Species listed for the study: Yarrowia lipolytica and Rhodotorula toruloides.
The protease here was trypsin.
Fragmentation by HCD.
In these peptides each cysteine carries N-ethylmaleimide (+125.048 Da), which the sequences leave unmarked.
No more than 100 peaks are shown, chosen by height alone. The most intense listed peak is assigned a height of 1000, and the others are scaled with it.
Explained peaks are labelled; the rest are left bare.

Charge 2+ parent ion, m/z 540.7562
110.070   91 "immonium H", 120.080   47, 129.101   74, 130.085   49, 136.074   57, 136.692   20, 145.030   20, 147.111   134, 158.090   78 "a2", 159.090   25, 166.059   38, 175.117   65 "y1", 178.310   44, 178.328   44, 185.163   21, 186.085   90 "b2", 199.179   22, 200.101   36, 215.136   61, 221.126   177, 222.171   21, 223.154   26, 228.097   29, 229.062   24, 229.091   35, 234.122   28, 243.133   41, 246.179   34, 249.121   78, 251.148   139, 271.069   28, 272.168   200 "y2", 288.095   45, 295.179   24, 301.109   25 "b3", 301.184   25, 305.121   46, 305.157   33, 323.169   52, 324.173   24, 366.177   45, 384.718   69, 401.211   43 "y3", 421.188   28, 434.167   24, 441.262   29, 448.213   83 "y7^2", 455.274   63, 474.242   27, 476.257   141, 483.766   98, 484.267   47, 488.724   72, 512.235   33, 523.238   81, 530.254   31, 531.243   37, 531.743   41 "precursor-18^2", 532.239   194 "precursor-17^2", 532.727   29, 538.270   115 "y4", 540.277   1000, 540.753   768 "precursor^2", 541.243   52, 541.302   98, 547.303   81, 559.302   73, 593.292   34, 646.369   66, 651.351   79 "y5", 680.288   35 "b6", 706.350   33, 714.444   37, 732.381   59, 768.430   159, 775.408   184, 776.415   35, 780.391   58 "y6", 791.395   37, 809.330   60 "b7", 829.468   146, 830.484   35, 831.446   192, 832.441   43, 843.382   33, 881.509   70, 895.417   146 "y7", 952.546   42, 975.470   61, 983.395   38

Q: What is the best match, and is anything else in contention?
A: NADELHEPR (confidence 0.99)

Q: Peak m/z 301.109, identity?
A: The peak at m/z 301.109 is the ion b3, which here means the first 3 residues (NAD), charge 1+.

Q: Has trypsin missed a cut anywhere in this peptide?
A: There are none.

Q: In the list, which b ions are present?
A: b2, b3, b6 and b7.